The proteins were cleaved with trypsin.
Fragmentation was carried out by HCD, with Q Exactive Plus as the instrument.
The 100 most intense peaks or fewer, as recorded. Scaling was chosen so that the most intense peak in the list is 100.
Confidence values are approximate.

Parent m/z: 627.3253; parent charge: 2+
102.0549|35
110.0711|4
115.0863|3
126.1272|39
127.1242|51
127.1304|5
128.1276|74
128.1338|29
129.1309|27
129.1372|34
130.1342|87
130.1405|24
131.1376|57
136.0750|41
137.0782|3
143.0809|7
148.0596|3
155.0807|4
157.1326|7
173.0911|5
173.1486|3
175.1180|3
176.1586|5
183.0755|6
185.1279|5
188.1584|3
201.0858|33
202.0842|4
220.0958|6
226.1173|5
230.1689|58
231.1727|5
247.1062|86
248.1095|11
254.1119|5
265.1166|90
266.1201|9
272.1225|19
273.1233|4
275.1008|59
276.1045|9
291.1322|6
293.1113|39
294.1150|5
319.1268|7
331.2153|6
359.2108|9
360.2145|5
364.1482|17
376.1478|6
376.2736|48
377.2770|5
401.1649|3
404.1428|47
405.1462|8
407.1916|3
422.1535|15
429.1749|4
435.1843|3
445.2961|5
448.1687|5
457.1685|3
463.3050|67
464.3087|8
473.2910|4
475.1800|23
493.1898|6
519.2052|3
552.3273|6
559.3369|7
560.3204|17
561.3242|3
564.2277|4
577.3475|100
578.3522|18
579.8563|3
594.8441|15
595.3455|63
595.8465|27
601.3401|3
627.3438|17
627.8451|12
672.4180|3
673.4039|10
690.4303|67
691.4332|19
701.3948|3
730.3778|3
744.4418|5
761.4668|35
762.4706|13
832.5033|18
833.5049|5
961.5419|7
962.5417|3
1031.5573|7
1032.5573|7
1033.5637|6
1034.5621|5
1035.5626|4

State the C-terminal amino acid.
Lysine, K.

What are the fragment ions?
* 376.2736 = y1
* 463.3050 = y2
* 577.3475 = y3
* 690.4303 = y4
* 761.4668 = y5
* 832.5033 = y6
* 961.5419 = y7
* 293.1113 = b2
* 422.1535 = b3
* 493.1898 = b4
* 564.2277 = b5
* 445.2961 = y2-18
* 559.3369 = y3-18
* 560.3204 = y3-17
* 672.4180 = y4-18
* 673.4039 = y4-17
* 744.4418 = y5-17
* 275.1008 = b2-18
* 404.1428 = b3-18
* 475.1800 = b4-18
* 102.0549 = a1
* 265.1166 = a2
* 115.0863 = int(AA-28)
* 143.0809 = int(AA)
* 157.1326 = int(AL-28)
* 173.0911 = int(EA-28)
* 183.0755 = int(EA-18)
* 185.1279 = int(AL)
* 201.0858 = int(EA)
* 254.1119 = int(EAA-18)
* 272.1225 = int(EAA)
* 364.1482 = int(YEA)
* 435.1843 = int(YEAA)
* 136.0750 = imm Y
* 230.1689 = cleaved tag
* 126.1272 = reporter ion
* 127.1242 = reporter ion
* 127.1304 = reporter ion
* 128.1276 = reporter ion
* 128.1338 = reporter ion
* 129.1309 = reporter ion
* 129.1372 = reporter ion
* 130.1342 = reporter ion
* 130.1405 = reporter ion
* 131.1376 = reporter ion
* 137.0782 = imm Y iso1
* 231.1727 = cleaved tag iso1
* 266.1201 = a2 iso1
* 273.1233 = int(EAA) iso1
* 276.1045 = b2-18 iso1
* 294.1150 = b2 iso1
* 377.2770 = y1 iso1
* 405.1462 = b3-18 iso1
* 464.3087 = y2 iso1
* 561.3242 = y3-17 iso1
* 578.3522 = y3 iso1
* 691.4332 = y4 iso1
* 762.4706 = y5 iso1
* 833.5049 = y6 iso1
* 962.5417 = y7 iso1

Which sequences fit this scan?
EYEAALNSK(tmt)
ID confidence: probable
Could also be: none close

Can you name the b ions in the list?
b2, b3, b4 and b5.